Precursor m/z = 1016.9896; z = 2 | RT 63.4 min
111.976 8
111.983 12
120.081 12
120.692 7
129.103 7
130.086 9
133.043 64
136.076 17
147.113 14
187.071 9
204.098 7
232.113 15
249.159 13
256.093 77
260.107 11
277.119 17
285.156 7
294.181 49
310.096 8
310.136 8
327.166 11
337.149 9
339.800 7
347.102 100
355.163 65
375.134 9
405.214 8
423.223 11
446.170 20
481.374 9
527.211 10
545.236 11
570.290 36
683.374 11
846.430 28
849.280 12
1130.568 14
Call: ADC(+57.02)VVQTENAVYIFEFK
ID confidence: very strong
Could also be: -
Formula: C92H137N21O29S; Error: +1.7 ppm; Backbone bonds with an ion: 10 of 16; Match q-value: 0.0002
Ions assigned: y1 +K = 147.113, y2 +F = 294.181, y3 +E = 423.223, y4 +F = 570.290, y5 +I = 683.374, y6 +Y = 846.430, b2 +AD = 187.071, b3 +C(+57.02) = 347.102, b4 +V = 446.170, b5 +V = 545.236, y1-H2O = 129.103, y1-NH3 = 130.086, y3-H2O = 405.214, int C(+57.02)V-CO = 232.113, int C(+57.02)V = 260.107, int FE = 277.119, int NAV = 285.156, int DC(+57.02)V = 375.134, F immonium = 120.081, C(cam) immonium = 133.043, Y immonium = 136.076

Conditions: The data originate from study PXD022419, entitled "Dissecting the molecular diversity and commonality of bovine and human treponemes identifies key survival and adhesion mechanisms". Conditions of this sample: organism: Treponema pedis; material: cell pellet. The digestion used trypsin. Data were collected on Q Exactive.